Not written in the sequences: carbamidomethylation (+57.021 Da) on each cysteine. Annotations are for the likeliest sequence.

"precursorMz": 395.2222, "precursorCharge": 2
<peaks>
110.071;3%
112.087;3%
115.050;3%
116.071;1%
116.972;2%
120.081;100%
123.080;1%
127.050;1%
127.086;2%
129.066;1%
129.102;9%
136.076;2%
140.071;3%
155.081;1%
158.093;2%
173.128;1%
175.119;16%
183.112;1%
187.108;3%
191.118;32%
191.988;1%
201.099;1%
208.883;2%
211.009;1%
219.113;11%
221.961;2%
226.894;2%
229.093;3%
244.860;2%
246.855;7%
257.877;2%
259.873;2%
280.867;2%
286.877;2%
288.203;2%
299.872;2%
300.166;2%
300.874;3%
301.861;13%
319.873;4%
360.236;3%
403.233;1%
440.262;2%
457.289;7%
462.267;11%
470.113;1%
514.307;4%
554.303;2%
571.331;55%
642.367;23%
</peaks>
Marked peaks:
112.087 immonium R-NH3
115.050 GG internal
120.081 immonium F
127.086 GP-CO internal
129.066 AG internal
155.081 GP internal
158.093 y1-NH3+
175.119 y1+
191.118 a2+
219.113 b2+
360.236 y3+
440.262 y4-NH3+
457.289 y4+
514.307 y5+
554.303 y6-NH3+
571.331 y6+
642.367 y7+
Rank 1: FAGGPGKR
Match confidence: near certain, 99%
PTMs: none
Molecular formula: C35H56N12O9
Monoisotopic mass: 788.4293 Da
Error: +0.7 ppm
Protein: Phycobilisome rod-core linker polypeptide (Synpcc7942_2030, Q31LK9)
Protein positions: 196-203
Protein's organism: Synechococcus elongatus
Neutral mass: 788.430 Da
Order not fixed by the main ion series: G6-K7

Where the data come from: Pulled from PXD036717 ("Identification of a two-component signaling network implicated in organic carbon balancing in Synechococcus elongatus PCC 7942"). The sample comes from Synechococcus elongatus PCC 7942 = FACHB-805. Sample conditions: strain: PCC 7942; material: cells; genotype: sucrose export strain (CscB-SPS); extract: streptavidin-enriched biotinylated proteins; comparison: ManS-APEX2 bait versus parent strain without fusion. The protein sample was treated with trypsin for digestion. Instrument used: Q Exactive. Where isotope peaks gave a fragment's charge, it was converted to its singly charged m/z.